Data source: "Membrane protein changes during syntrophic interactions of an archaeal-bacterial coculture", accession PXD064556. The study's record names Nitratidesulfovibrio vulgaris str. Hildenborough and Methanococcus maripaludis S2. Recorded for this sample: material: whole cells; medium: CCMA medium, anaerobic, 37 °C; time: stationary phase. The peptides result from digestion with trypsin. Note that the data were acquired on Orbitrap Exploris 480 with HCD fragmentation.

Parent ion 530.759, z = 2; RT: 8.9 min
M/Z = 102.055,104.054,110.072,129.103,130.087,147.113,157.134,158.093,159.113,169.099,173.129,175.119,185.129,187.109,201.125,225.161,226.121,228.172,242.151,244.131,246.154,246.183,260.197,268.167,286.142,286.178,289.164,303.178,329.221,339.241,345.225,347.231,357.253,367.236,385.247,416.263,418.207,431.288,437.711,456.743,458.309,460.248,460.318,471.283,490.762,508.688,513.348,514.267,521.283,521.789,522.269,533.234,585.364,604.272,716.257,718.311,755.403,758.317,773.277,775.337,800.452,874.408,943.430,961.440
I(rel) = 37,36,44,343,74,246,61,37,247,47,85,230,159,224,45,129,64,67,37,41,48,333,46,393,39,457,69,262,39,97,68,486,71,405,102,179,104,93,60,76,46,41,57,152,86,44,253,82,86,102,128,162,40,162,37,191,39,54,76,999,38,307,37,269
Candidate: VSVGNADENR [very high, 99%]
PTMs: none
Molecular formula: C41H69N15O18
Calculated monoisotopic mass: 1059.4945 Da
Cleavages seen: 9 of 9
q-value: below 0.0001
Protein: Histidinol-phosphate aminotransferase (hisC, Q72DA0)
Protein positions: 351-360
Precursor neutral mass: 1059.503 Da
Assigned peaks: Imm-E = 102.06, y1-NH3 = 158.09, a2 = 159.11, b2-H2O = 169.10, y1 = 175.12, b2 = 187.11, int SVG-H2O = 226.12, int SVG = 244.13, b3-H2O = 268.17, b3 = 286.18, y2 = 289.16, y3 = 418.21, y8++ = 437.71, y4 = 533.23, y5 = 604.27, y6 = 718.31, y7-NH3 = 758.32, y7 = 775.34, y8 = 874.41, y9-H2O = 943.43, y9 = 961.44